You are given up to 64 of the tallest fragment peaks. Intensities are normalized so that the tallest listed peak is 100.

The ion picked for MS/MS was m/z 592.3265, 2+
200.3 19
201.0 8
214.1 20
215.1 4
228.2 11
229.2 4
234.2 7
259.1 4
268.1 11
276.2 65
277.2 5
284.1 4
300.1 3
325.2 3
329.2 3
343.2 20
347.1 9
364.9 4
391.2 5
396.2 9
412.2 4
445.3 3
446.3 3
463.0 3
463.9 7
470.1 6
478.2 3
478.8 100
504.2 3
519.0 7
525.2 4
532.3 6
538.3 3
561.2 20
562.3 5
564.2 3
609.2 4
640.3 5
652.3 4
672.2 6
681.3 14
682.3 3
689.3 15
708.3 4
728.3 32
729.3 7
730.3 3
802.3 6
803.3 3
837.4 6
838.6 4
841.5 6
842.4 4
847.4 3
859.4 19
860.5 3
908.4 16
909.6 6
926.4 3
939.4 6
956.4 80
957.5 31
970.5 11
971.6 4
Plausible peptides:
  NIPGLQGIDTR, very high, 99%
Formula: C50H86N16O17
Error: +2.3 ppm
Explained intensity: 58%
Backbone bonds with an ion: 8 of 10
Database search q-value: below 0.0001
Protein match: Carbamoyl phosphate synthase pyrimidine-specific small chain (pyrAA, P25993)
Protein positions: 104-114
Species: Bacillus subtilis
Precursor neutral mass: 1182.638 Da
Fragment matches:
y2 276.2
y3 391.2
y4 504.2
y5 561.2
y6 689.3
y7 802.3
y8 859.4
y9 956.4
y9(2+) 478.8
b2 228.2
b3 325.2
b9 908.4
y2-NH3 259.1
y8-H2O 841.5
y9-NH3 939.4
b5-NH3 478.2
y5+i 562.3
y7+i 803.3
y8+i 860.5
b9+i 909.6
y9+i 957.5

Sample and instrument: The biological source of the sample is Bacillus subtilis subsp. subtilis NCIB 3610 = ATCC 6051 = DSM 10. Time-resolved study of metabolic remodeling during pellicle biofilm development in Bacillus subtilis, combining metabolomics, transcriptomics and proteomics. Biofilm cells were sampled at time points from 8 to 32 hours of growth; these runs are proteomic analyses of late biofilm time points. Sample details: strain: NCIB 3610; material: pellicle biofilm cells; time: 28 h. Digestion: trypsin. Fragmentation was done with HCD. Fragment masses are of low resolution, good to about 0.5 m/z.